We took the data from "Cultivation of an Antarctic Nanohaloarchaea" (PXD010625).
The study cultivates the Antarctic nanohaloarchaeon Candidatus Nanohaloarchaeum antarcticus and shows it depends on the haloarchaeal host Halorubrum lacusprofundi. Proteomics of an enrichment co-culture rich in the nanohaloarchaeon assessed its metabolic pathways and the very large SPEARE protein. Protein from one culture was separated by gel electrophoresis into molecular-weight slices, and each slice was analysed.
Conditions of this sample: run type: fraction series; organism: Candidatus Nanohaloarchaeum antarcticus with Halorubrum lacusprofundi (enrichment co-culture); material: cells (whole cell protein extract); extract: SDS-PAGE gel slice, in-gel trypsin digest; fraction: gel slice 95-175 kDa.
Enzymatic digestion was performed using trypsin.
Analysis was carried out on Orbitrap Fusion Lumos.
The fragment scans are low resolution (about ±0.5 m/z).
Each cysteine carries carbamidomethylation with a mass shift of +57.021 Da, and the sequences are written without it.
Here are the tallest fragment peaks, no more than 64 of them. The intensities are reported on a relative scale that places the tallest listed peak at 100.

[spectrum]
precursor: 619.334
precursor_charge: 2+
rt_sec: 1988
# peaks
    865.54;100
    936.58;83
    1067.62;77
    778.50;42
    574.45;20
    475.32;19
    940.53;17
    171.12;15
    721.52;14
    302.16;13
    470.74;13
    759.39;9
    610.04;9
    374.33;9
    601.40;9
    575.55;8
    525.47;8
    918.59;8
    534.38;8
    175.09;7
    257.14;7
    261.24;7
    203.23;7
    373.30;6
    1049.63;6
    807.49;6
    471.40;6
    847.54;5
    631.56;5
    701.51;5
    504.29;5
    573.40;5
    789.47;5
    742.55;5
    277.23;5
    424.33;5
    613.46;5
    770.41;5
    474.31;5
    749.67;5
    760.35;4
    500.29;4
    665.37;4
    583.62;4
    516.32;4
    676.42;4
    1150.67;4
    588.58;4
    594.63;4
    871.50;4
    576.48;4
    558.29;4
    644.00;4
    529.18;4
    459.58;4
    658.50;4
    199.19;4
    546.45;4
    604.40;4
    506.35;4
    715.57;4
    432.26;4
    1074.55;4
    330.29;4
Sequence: AVMASGFVTLGGK
ID confidence: secure
Could also be: -
Molecular formula: C55H92N14O16S
Monoisotopic mass: 1236.6536 Da
Share of listed intensity explained: 66%
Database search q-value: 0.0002
Observed mass: 1236.653 Da
Residues whose order the peaks leave open: A1-V2, G11-K13
Peak assignments: b2 171.12; y3 261.24; b3 302.16; b4 373.30; y4 374.33; a5 432.26; y5 475.32; y11-18(2+) 525.47; y11(2+) 534.38; y6 574.45; y6 isotope 575.55; y7 721.52; y8 778.50; y9-18 847.54; y9 865.54; y10-18 918.59; y10 936.58; y11-18 1049.63; y11 1067.62